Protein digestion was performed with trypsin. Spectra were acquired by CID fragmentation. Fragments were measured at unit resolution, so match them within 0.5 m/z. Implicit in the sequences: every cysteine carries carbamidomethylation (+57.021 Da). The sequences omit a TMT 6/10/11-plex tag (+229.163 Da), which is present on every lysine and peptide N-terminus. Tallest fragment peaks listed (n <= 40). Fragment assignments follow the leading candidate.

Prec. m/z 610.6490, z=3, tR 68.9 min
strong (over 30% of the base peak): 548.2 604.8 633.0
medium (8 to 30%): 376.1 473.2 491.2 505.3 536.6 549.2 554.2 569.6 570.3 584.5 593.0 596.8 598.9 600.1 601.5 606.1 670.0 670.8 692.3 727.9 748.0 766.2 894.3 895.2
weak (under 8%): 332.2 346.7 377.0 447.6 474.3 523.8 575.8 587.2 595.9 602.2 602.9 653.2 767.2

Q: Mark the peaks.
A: 346.7 = y5(2+); 376.1 = y1; 473.2 = y2-H2O; 474.3 = y2-H2O 13C; 491.2 = y2; 505.3 = b6(2+); 523.8 = y8-H2O(2+); 548.2 = y3; 549.2 = y3 13C; 569.6 = b7(2+); 587.2 = y4-H2O; 604.8 = parent-H2O(3+); 633.0 = b9-H2O(2+); 653.2 = b3; 692.3 = y5; 766.2 = b4; 767.2 = b4 13C; 894.3 = b5; 895.2 = b5 13C

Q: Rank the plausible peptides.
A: FEFIQDESGGDK
Match probability: 0.99